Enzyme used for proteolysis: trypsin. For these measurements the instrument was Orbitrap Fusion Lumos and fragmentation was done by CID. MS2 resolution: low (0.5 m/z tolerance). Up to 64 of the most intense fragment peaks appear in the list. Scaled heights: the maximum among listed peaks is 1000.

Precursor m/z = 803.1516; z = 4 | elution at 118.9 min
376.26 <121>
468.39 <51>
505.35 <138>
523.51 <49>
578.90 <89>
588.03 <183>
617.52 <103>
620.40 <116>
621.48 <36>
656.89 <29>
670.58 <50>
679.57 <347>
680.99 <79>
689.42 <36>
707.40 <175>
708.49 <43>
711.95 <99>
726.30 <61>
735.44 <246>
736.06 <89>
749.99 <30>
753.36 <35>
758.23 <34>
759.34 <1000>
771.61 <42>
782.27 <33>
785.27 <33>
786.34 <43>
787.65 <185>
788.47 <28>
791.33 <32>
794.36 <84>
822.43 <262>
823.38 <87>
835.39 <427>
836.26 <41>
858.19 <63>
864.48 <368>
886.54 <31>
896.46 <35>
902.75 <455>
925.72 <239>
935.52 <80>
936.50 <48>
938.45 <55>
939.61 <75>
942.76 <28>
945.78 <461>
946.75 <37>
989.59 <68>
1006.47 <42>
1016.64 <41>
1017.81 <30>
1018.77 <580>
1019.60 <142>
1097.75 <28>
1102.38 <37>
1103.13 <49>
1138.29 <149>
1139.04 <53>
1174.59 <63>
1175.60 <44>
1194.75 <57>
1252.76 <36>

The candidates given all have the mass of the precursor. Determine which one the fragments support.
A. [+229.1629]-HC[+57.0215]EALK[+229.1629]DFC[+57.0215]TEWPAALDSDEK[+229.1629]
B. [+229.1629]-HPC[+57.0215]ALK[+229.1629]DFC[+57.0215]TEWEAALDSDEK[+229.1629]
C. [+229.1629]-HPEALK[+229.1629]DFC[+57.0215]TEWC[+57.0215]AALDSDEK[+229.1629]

Answer: A
Matched b and y ions by option: 26 for A, 19 for B and 18 for C.

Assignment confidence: confident
Identified fragments:
b15^3 759.34
b12^2 1018.77
b20^3 945.78
b19^3 902.75
b17^3 835.39
b18^3 864.48
b12^3 679.57
y5 822.43
b14^3 735.44
b11^2 925.72
y9^2 588.03
y4 707.40
b15^2 1138.29
y2 505.35
y1 376.26
y3 620.40
b11^3 617.52
b13^3 711.95
y5 M+1 823.38
y6 935.52
y10^2 680.99
y9 1174.59
b16^2 1194.75
y6^2 468.39
y6 M+1 936.50
y9 M+1 1175.60
y4 M+1 708.49
y7 1006.47
y4-H2O 689.42
y3 M+1 621.48
b7^2 656.89